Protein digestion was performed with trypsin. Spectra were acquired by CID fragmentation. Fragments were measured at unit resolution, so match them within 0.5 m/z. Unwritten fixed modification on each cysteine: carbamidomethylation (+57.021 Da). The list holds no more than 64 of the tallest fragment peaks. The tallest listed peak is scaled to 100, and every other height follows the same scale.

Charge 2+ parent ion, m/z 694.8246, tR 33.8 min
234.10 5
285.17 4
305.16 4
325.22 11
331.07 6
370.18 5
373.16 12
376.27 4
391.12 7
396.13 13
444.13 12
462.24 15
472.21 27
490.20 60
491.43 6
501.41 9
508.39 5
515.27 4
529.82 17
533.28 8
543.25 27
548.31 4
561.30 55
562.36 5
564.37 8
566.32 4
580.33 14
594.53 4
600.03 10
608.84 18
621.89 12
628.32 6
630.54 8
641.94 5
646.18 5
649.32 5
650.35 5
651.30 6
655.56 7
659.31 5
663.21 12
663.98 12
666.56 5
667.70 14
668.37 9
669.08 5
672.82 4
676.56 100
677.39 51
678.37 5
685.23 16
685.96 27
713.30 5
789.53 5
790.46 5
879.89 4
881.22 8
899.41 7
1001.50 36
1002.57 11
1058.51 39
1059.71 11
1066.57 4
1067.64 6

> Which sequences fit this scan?
GDGTGPDIWNAASK - 0.99

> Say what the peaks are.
{"y(2)": 234.10, "y(3)": 305.16, "y(4)": 376.27, "y(5)": 490.20, "y(7)": 789.53, "y(9)": 1001.50, "y(9) 2+": 501.41, "y(10)": 1058.51, "y(10) 2+": 529.82, "y(11) 2+": 580.33, "y(12) 2+": 608.84, "b(4)": 331.07, "b(8)": 713.30, "b(9)": 899.41, "y(5)-H2O": 472.21, "y(6)-NH3": 659.31, "b(5)-H2O": 370.18, "b(11)-H2O": 1066.57, "parent-H2O 2+": 685.96, "y(9) isotope": 1002.57}

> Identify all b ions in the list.
b4, b8 and b9.

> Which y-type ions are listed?
y2, y3, y4, y5, y7, y9, y10, y11 and y12.